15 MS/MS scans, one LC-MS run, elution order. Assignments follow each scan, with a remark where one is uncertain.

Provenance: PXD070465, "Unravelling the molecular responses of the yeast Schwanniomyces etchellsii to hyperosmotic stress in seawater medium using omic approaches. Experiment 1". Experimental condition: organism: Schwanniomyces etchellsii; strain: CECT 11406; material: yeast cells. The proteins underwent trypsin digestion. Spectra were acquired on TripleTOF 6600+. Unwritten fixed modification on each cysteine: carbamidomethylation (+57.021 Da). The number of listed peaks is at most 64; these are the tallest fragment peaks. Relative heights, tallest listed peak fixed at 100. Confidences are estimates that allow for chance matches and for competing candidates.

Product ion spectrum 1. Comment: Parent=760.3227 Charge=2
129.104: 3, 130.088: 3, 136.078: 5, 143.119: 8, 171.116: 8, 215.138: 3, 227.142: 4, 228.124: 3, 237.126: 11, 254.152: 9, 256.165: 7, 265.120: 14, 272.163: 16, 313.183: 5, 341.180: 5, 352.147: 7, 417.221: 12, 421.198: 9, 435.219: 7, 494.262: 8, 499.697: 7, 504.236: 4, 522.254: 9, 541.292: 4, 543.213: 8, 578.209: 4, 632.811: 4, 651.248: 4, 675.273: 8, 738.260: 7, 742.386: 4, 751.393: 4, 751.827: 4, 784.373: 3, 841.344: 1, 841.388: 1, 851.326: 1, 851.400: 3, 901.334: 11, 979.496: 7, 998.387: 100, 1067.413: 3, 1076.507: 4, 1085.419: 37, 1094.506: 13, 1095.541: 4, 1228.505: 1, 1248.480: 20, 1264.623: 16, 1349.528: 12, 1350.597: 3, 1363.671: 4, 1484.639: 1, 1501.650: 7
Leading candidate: GITYSPYSDDGGCK (firm)
Mods: only the fixed ones; Calculated monoisotopic mass: 1518.6297 Da; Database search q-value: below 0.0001
Peak identities:
901.33 → y8
998.39 → y9
499.70 → y9 2+
1085.42 → y10
543.21 → y10 2+
1248.48 → y11
1349.53 → y12
675.27 → y12 2+
272.16 → b3
435.22 → b4
522.25 → b5
130.09 → y1-NH3
1067.41 → y10-H2O
254.15 → b3-H2O
851.40 → b8-H2O
143.12 → a2
494.26 → a5
215.14 → int. IT
265.12 → int. TY
352.15 → int. TYS
578.21 → int. PYSDD
136.08 → immonium Y

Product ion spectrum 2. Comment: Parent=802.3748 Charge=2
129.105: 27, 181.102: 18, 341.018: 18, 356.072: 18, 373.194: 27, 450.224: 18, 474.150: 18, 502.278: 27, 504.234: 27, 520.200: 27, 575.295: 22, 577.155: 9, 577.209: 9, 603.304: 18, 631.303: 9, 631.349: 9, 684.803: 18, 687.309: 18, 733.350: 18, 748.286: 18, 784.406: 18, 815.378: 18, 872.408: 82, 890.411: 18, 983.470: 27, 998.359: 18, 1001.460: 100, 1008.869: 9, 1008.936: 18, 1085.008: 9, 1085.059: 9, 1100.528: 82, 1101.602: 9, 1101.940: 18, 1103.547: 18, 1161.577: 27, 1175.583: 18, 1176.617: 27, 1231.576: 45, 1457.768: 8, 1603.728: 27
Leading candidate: VICMVEGPSEPETR (good)
Mods: only the fixed ones; Calculated monoisotopic mass: 1602.7382 Da; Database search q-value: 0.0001
Peak identities:
631.30 → y5
872.41 → y8
1001.46 → y9
1100.53 → y10
1231.58 → y11
373.19 → b3
504.23 → b4
603.30 → b5
687.31 → y12-H2O 2+

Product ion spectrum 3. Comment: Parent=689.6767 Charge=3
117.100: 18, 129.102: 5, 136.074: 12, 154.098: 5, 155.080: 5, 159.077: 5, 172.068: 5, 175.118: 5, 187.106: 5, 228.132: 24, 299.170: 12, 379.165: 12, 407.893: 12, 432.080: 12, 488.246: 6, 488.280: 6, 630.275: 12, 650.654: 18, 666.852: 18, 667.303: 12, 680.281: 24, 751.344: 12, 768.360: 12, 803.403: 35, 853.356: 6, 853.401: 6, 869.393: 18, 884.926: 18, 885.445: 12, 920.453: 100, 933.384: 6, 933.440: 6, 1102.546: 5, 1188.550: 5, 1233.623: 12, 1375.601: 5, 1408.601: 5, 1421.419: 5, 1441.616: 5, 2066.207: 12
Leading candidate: VQAYASDVSDDSLIHYKR (good)
Mods: none; Calculated monoisotopic mass: 2066.0069 Da; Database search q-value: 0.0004
Peak identities:
175.12 → y1
1233.62 → y10
666.85 → y11 2+
803.40 → y14 2+
884.93 → y15 2+
920.45 → y16 2+
228.13 → b2
299.17 → b3
159.08 → int. AS
187.11 → int. VS
136.07 → immonium Y

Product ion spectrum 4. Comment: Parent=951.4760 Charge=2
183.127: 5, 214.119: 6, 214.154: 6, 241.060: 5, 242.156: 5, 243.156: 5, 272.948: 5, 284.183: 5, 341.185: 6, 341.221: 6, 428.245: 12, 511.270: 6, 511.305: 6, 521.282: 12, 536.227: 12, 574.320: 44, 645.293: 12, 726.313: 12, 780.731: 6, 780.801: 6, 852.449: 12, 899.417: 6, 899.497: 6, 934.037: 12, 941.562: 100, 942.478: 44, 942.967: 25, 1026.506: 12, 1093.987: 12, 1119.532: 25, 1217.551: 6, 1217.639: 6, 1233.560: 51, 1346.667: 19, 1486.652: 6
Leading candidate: QIVGGTLNSDDIDPAGTTK (good)
Mods: none; Calculated monoisotopic mass: 1900.9378 Da; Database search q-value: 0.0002
Peak identities:
574.32 → y6
1119.53 → y11
1233.56 → y12
1346.67 → y13
242.16 → b2
341.22 → b3
852.45 → b9-H2O
214.15 → a2
942.48 → precursor-H2O 2+
942.97 → precursor-NH3 2+
214.12 → int. VGG

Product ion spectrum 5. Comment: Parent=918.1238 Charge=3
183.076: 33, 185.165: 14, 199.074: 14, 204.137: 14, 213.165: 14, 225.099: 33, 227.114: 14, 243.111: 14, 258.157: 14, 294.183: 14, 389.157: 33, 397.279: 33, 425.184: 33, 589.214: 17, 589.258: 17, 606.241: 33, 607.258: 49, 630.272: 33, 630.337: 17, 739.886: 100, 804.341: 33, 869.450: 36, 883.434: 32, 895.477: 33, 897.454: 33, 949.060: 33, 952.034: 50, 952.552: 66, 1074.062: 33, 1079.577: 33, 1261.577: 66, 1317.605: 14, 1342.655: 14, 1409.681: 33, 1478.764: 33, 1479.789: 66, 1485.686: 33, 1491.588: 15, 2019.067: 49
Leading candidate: EAQNYEDPITIPAGDIKGNPYYKR (tentative)
Peak identities:
897.45 → y7
1478.76 → y13
739.89 → y13 2+
952.03 → y17 2+
1074.06 → y19 2+
606.24 → b5
183.08 → b2-H2O
425.18 → b4-H2O
589.21 → b5-NH3

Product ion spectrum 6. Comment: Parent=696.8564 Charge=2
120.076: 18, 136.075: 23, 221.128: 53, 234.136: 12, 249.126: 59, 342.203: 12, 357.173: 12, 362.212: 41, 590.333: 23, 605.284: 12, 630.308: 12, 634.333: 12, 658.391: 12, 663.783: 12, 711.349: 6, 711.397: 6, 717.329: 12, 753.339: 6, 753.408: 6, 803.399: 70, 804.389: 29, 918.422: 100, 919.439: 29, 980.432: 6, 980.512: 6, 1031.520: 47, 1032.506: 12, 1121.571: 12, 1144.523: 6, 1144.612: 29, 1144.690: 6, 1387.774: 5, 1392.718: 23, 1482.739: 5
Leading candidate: TFLIDPTPTMEK (good)
Mods: none; Calculated monoisotopic mass: 1391.7007 Da; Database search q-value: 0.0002
Peak identities:
803.40 → y7
918.42 → y8
1031.52 → y9
1144.61 → y10
249.13 → b2
362.21 → b3
590.33 → b5
221.13 → a2
1392.72 → precursor

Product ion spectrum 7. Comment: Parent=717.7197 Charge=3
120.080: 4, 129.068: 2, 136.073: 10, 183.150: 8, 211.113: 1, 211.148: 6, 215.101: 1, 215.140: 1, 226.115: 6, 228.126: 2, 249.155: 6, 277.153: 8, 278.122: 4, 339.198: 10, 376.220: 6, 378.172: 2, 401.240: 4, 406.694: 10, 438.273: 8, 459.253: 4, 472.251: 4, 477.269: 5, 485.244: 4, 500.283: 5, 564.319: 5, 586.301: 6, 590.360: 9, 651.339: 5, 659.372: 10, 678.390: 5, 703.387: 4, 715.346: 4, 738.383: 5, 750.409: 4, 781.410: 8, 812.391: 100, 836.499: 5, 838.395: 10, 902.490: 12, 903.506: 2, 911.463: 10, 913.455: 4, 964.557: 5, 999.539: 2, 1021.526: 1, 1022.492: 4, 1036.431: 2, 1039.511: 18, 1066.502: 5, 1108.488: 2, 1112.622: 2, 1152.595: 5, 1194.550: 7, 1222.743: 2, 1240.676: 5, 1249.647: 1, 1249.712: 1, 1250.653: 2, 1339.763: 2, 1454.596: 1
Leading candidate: YLVTLSPQPIQVPENPAER (firm)
Mods: none; Calculated monoisotopic mass: 2150.1372 Da; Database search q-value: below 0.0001
Peak identities:
472.25 → y4
586.30 → y5
715.35 → y6
812.39 → y7
406.69 → y7 2+
911.46 → y8
1039.51 → y9
1152.60 → y10
1249.65 → y11
781.41 → y14 2+
277.15 → b2
376.22 → b3
477.27 → b4
590.36 → b5
902.49 → b8
999.54 → b9
1112.62 → b10
1240.68 → b11
1339.76 → b12
1021.53 → y9-H2O
1022.49 → y9-NH3
459.25 → b4-H2O
659.37 → b6-H2O
249.16 → a2
215.14 → int. TL
226.12 → int. PQ
339.20 → int. QPI
401.24 → int. VTLS
136.07 → immonium Y

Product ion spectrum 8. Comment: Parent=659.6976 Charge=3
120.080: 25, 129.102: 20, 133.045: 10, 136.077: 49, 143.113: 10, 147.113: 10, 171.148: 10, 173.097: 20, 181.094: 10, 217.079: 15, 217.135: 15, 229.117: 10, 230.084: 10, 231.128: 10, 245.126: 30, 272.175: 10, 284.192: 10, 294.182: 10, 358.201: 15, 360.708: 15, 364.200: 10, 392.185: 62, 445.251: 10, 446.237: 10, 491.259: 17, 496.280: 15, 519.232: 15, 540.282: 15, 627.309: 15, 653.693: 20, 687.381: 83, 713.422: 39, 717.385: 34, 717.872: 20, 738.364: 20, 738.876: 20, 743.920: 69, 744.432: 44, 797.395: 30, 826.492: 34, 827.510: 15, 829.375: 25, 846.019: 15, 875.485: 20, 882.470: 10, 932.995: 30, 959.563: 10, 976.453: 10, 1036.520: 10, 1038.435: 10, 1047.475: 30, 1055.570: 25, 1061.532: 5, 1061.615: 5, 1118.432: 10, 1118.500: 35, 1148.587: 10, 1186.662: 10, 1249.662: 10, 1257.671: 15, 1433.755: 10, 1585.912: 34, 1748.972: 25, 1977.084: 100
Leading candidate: LDYVLALKPEDFLERR (good)
Mods: none; Calculated monoisotopic mass: 1976.0731 Da; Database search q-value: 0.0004
Peak identities:
360.71 → y5 2+
1061.53 → y8
687.38 → y11 2+
743.92 → y12 2+
1585.91 → y13
1748.97 → y14
229.12 → b2
392.19 → b3
491.26 → b4
1257.67 → b11
653.69 → precursor-H2O 3+
1977.08 → precursor
120.08 → immonium F
136.08 → immonium Y

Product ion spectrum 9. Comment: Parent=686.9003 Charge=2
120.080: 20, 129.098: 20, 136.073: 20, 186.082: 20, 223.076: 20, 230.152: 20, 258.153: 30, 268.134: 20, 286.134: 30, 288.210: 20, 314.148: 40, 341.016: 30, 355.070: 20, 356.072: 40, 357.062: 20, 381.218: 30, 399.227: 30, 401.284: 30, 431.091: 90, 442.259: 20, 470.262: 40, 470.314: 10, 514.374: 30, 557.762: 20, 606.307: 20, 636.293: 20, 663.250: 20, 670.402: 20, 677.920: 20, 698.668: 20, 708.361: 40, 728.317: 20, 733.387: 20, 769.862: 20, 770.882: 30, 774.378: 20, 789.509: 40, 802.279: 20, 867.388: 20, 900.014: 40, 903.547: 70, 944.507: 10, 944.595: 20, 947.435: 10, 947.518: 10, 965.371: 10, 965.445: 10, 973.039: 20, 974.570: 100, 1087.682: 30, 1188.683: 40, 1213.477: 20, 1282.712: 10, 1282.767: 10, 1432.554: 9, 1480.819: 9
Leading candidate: SPTLANQFLILR (firm)
Mods: none; Calculated monoisotopic mass: 1371.7874 Da; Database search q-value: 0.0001
Peak identities:
288.21 → y2
401.28 → y3
514.37 → y4
789.51 → y6
903.55 → y7
974.57 → y8
1087.68 → y9
286.13 → b3
399.23 → b4
470.26 → b5
268.13 → b3-H2O
381.22 → b4-H2O
314.15 → int. ANQ
120.08 → immonium F

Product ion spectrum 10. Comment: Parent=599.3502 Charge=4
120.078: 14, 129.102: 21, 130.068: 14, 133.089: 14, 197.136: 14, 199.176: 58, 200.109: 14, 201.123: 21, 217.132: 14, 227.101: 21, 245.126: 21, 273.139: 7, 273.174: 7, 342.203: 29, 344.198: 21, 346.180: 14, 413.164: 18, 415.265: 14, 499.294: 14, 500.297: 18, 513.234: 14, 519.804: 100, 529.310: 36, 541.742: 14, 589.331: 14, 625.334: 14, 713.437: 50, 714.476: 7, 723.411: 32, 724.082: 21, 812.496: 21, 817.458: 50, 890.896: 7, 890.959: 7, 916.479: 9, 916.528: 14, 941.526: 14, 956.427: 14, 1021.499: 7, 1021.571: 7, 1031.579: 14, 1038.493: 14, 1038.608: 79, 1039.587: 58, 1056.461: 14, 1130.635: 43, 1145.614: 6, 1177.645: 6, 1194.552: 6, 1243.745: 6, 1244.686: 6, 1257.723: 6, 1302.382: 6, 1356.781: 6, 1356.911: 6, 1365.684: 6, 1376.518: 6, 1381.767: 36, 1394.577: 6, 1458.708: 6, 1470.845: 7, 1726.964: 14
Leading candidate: LLDVVKPFTPFVPEVIAPERK (firm)
Mods: none; Calculated monoisotopic mass: 2393.3723 Da; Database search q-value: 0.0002
Peak identities:
529.31 → y4
713.44 → y6
812.50 → y7
941.53 → y8
1038.61 → y9
519.80 → y9 2+
1381.77 → y12
1726.96 → y15
723.41 → y19 3+
342.20 → b3
1257.72 → b11
1356.78 → b12
129.10 → y1-H2O
1021.57 → y9-NH3
344.20 → int. PFV
120.08 → immonium F

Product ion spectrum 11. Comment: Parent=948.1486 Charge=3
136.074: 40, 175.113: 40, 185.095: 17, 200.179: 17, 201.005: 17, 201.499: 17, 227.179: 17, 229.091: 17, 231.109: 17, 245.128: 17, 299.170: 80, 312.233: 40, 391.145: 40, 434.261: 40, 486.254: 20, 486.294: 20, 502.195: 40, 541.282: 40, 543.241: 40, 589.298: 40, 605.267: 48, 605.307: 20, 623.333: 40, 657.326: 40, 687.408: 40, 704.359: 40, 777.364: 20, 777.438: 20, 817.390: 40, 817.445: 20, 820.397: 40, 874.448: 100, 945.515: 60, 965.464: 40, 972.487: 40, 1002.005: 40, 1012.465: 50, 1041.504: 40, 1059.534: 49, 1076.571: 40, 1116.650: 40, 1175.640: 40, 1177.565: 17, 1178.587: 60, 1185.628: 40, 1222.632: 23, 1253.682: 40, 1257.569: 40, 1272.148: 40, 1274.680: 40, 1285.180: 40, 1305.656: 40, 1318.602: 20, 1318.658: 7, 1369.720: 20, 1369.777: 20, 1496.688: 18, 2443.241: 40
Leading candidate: SKPDVIYSTLAVMNTYNAGIVDDSIR (good)
Mods: none; Calculated monoisotopic mass: 2841.4219 Da; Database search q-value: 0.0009
Peak identities:
704.36 → y6
817.45 → y7
874.45 → y8
945.52 → y9
1059.53 → y10
1175.64 → b11
1274.68 → b12
1305.66 → y12-H2O
623.33 → b6-NH3
136.07 → immonium Y

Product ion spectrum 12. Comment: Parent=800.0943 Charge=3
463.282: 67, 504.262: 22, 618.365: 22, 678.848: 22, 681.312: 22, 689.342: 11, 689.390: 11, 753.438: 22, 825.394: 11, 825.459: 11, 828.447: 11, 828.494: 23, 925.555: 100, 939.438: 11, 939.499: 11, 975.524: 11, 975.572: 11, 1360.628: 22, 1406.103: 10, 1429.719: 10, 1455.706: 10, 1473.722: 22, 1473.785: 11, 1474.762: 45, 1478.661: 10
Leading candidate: KGYVQYLTEYDLPPLPNFLK (good)
Mods: none; Calculated monoisotopic mass: 2397.2620 Da; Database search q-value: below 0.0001
Peak identities:
618.37 → y5
828.49 → y7
925.56 → y8
463.28 → y8 2+
1360.63 → b11
1473.72 → b12
939.50 → b16 2+
1455.71 → b12-H2O

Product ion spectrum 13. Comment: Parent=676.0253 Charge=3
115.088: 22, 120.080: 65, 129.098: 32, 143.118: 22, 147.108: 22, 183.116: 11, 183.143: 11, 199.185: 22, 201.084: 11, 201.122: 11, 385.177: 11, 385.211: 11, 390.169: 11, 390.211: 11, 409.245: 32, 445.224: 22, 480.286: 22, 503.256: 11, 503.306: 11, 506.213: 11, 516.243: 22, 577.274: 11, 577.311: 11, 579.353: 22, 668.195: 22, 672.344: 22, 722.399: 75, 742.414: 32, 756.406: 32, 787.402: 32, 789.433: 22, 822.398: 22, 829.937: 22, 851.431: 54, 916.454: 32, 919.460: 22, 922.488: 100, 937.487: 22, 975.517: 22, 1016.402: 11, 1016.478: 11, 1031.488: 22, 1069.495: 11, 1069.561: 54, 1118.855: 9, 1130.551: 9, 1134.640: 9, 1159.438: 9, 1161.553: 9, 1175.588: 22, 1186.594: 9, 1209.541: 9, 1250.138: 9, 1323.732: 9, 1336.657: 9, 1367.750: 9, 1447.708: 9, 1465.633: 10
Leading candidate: VAPTPLYNTFAEIEYAVK (good)
Mods: none; Calculated monoisotopic mass: 2025.0459 Da; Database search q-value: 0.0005
Peak identities:
480.29 → y4
722.40 → y6
922.49 → y8
1069.56 → y9
1447.71 → y12
579.35 → b6
742.41 → b7
1175.59 → b11
919.46 → y16-H2O 2+
143.12 → a2
409.25 → int. PTPL
120.08 → immonium F

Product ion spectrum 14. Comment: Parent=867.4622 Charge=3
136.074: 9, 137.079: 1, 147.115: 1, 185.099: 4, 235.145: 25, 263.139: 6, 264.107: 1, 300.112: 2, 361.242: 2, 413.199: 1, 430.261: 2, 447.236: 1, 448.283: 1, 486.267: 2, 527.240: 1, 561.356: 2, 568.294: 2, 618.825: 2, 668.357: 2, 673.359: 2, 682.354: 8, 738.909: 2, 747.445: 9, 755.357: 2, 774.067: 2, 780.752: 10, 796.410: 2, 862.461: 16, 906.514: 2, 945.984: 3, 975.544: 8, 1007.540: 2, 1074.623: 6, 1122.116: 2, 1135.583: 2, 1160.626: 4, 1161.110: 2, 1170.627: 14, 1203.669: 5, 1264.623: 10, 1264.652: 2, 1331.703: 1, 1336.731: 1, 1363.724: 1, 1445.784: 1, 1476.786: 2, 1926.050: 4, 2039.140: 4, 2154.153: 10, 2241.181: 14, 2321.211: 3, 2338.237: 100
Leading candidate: YVPSDLNRPLNQEVIDWLSTLK (firm)
Mods: none; Calculated monoisotopic mass: 2599.3646 Da; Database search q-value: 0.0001
Peak identities:
147.12 → y1
361.24 → y3
448.28 → y4
561.36 → y5
747.45 → y6
862.46 → y7
975.54 → y8
1074.62 → y9
1203.67 → y10
1331.70 → y11
1445.78 → y12
906.51 → y15 2+
1926.05 → y16
2039.14 → y17
2154.15 → y18
2241.18 → y19
2338.24 → y20
263.14 → b2
430.26 → y4-H2O
2321.21 → y20-NH3
1160.63 → y20-H2O 2+
1161.11 → y20-NH3 2+
755.36 → b13-NH3 2+
235.15 → a2
136.07 → immonium Y

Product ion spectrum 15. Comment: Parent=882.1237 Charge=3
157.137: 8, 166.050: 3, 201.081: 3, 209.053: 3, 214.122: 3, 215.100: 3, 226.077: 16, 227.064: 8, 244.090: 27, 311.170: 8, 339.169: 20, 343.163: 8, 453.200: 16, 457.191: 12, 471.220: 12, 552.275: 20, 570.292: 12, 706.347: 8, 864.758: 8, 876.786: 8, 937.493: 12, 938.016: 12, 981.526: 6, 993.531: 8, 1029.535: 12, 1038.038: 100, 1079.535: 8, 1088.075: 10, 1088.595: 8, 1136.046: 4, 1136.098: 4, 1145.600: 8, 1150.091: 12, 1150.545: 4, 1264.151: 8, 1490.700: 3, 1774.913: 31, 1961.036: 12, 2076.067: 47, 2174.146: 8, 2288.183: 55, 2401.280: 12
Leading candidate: ENINVNSVFETLIDRVESVQNPK (good)
Mods: none; Calculated monoisotopic mass: 2643.3504 Da; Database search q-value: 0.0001
Peak identities:
1774.91 → y15
937.49 → y16 2+
1961.04 → y17
1038.04 → y18 2+
2174.15 → y19
2288.18 → y20
2401.28 → y21
244.09 → b2
471.22 → b4
570.29 → b5
1029.54 → y18-NH3 2+
1136.10 → y20-NH3 2+
227.06 → b2-NH3
339.17 → b3-H2O
552.28 → b5-H2O